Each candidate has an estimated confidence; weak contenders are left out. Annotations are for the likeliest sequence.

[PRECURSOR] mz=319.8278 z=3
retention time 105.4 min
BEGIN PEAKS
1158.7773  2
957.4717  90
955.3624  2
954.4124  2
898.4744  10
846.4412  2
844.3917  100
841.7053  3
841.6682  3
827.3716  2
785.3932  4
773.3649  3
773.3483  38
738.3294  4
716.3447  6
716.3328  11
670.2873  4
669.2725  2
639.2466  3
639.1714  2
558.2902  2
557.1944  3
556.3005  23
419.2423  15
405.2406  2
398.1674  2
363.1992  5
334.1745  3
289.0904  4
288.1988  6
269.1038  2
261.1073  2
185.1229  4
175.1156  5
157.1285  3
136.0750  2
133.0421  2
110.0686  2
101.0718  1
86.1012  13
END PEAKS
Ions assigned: 175.1156 -> y1 +R, 288.1988 -> y2 +I, 419.2423 -> y3 +M, 556.3005 -> y4 +H, 716.3328 -> y5 +C(+57.02), 773.3483 -> y6 +G, 844.3917 -> y7 +A, 185.1229 -> b2 +IA, 670.2873 -> b6, 827.3716 -> y7-17, 157.1285 -> a2, 957.4717 -> precursor, 269.1038 -> int. HM, 289.0904 -> int. AGC(+57.02), 110.0686 -> immonium H, 133.0421 -> immonium C(cam)
Peptide candidates:
#1 IAGC(+57.02)HMIR - 99%
PTMs: carbamidomethylation on C4; Chemical formula: C39H68N14O10S2; Monoisotopic mass: 956.4684 Da; Mass error: -7.1 ppm; Explained intensity: 79%; Bonds covered: 7 of 7; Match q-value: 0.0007; Stretches of unproven order: none

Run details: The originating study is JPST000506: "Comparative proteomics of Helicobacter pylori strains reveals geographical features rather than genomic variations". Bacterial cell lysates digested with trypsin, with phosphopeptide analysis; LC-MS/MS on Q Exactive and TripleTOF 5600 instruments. Sample details: organism: Helicobacter pylori. Digestion enzyme: trypsin.